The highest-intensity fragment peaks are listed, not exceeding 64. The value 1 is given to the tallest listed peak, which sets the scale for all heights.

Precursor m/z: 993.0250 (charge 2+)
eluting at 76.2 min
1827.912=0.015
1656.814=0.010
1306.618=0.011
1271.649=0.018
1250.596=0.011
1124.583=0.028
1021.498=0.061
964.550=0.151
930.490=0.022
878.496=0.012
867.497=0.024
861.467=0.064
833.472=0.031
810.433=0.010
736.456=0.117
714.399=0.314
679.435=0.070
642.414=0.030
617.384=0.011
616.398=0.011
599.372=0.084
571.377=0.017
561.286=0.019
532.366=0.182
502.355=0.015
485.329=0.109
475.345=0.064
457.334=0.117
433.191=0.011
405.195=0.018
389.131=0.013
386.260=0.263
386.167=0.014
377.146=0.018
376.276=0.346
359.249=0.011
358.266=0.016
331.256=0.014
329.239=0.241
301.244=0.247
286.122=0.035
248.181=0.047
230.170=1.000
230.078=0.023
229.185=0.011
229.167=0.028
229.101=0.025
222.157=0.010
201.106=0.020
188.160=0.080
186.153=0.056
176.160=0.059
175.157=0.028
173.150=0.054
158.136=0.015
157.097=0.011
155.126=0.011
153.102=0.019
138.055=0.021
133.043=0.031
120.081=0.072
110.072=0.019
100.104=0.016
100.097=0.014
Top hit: [TMT6plex]-VGVNDFC[Carbamidomethyl]PMGFGVK[TMT6plex] (prob. 99%)
Mods: a TMT 6/10/11-plex tag on the N-terminus, carbamidomethylation on C7 and a TMT 6/10/11-plex tag on K14
Monoisotopic mass: 1984.0316 Da
Error: +1.9 ppm
Bonds covered: 13 of 13
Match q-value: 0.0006
Protein's organism: Homo sapiens
Order not fixed by the main ion series: none
Assigned peaks: 376.276 is y1; 475.345 is y2; 532.366 is y3; 679.435 is y4; 736.456 is y5; 867.497 is y6; 964.550 is y7; 1124.583 is y8; 1271.649 is y9; 1656.814 is y13; 329.239 is b1; 386.260 is b2; 485.329 is b3; 599.372 is b4; 714.399 is b5; 861.467 is b6; 1021.498 is b7; 1306.618 is b10; 359.249 is y1-NH3; 301.244 is a1; 358.266 is a2; 457.334 is a3; 571.377 is a4; 833.472 is a6; 157.097 is int GV; 201.106 is int PM-CO; 229.101 is int PM; 230.078 is int ND; 286.122 is int PMG; 377.146 is int NDF; 386.167 is int GVND; 389.131 is int C[Carbamidomethyl]PM; 433.191 is int PMGF; 120.081 is imm F; 133.043 is imm C(cam); 230.170 is intact tag

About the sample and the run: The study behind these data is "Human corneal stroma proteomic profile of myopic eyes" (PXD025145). This one is from Homo sapiens. Proteins were digested with trypsin. Run on Q Exactive, fragmented with HCD.